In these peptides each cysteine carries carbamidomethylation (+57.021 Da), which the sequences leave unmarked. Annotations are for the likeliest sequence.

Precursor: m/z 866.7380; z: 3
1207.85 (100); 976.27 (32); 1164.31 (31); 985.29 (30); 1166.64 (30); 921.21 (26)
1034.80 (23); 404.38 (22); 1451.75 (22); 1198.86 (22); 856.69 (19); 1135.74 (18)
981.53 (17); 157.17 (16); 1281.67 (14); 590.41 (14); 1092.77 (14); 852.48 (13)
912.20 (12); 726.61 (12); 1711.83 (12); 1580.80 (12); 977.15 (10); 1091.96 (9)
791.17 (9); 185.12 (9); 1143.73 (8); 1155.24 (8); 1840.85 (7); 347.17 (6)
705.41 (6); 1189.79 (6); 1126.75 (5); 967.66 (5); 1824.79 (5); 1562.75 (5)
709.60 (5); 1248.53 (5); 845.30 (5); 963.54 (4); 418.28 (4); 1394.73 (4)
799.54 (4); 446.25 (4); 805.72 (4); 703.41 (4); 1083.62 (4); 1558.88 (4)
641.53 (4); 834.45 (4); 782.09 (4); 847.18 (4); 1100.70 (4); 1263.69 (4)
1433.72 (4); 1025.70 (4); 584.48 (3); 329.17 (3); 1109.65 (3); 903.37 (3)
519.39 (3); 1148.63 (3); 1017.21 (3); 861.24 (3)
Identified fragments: y3 +TRK (404.38) | y4 +D (519.39) | y5 +A (590.41) | y6 +D (705.41) | y7 +F (852.48) | y8 +E (981.53) | y9 +K (1109.65) | y10 +G (1166.64) | y11 +D (1281.67) | y11++ (641.53) | y12 +L (1394.73) | y13 +G (1451.75) | y13++ (726.61) | y14 +E (1580.80) | y14++ (791.17) | y15 +M (1711.83) | y15++ (856.69) | y16 +E (1840.85) | y16++ (921.21) | y17++ +Q (985.29) | y18++ +V (1034.80) | y19++ +D (1091.96) | y20++ +S (1135.74) | y21++ +G (1164.31) | y22++ +S (1207.85) | y22+++ (805.72) | b2 +AL (185.12) | b4 +SG (329.17) | y7-H2O (834.45) | y8-H2O (963.54) | y11-H2O (1263.69) | y13-H2O (1433.72) | y14-H2O (1562.75) | y14-H2O++ (782.09) | y16-H2O++ (912.20) | y17-H2O++ (976.27) | y18-H2O++ (1025.70) | y20-H2O++ (1126.75) | y21-H2O++ (1155.24) | y22-H2O++ (1198.86) | a2 (157.17)
Match: ALSGSDVQEMEGLDGKEFDADTRK (confidence 0.99)
Molecular formula: C107H172N30O43S; Calculated monoisotopic mass: 2597.1915 Da; Share of listed intensity explained: 84%; Backbone bonds with an ion: 20 of 23; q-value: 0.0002; Order not fixed by the main ion series: A1-L2, T22-K24

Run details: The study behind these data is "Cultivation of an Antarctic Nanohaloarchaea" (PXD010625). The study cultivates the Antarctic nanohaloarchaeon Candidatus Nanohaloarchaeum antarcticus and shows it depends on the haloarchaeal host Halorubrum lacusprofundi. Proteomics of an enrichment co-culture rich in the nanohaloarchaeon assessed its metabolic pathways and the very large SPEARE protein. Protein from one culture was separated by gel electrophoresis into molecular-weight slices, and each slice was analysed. Recorded for this sample: run type: fraction series; organism: Candidatus Nanohaloarchaeum antarcticus with Halorubrum lacusprofundi (enrichment co-culture); material: cells (whole cell protein extract); extract: SDS-PAGE gel slice, in-gel trypsin digest; fraction: gel slice below 52 kDa. Proteins were proteolysed with trypsin. MS instrument: Orbitrap Fusion Lumos. Fragment m/z values are accurate only to about 0.5.